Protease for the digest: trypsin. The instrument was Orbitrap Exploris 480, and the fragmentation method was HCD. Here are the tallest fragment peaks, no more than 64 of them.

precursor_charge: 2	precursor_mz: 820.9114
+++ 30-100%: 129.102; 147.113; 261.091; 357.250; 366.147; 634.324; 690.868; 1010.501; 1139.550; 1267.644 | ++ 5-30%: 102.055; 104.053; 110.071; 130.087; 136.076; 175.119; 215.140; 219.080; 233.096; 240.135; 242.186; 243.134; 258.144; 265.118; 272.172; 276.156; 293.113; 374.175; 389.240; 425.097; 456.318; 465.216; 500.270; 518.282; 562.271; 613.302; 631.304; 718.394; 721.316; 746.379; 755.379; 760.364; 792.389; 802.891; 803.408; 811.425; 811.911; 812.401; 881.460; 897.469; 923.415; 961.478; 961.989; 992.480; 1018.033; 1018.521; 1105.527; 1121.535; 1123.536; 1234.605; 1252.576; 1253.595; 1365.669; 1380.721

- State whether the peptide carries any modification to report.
  Nope.

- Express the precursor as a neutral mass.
  Neutral mass: 1639.808 Da; formula: (m/z − 1.00728) × 2.

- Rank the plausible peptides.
  MEIKEEYSIELEK
Reliability: very high, 99%

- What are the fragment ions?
  1139.55 (y9), 261.09 (b2), 129.10 (y1-H2O), 1267.64 (y10), 634.32 (y10++), 1010.50 (y8), 690.87 (y11++), 147.11 (y1), 242.19 (int(IK)), 881.46 (y7), 136.08 (imm(Y)), 389.24 (y3), 811.91 (p-H2O++), 233.10 (a2), 1252.58 (b10), 374.18 (b3), 276.16 (y2), 518.28 (y4), 1380.72 (y11), 718.39 (y6), 258.14 (y2-H2O), 1121.54 (y9-H2O), 130.09 (y1-NH3), 812.40 (p-NH3++), 760.36 (b6), 215.14 (int(EI-CO)), 1123.54 (b9), 613.30 (b5-H2O), 500.27 (y4-H2O), 1365.67 (b11), 293.11 (int(EY)), 746.38 (y12-H2O++), 243.13 (int(EI)), 104.05 (imm(M)), 265.12 (int(EY-CO)), 562.27 (b9++), 1105.53 (b9-H2O), 102.06 (imm(E)), 923.42 (b7)

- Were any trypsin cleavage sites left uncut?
  n = 1; after K4.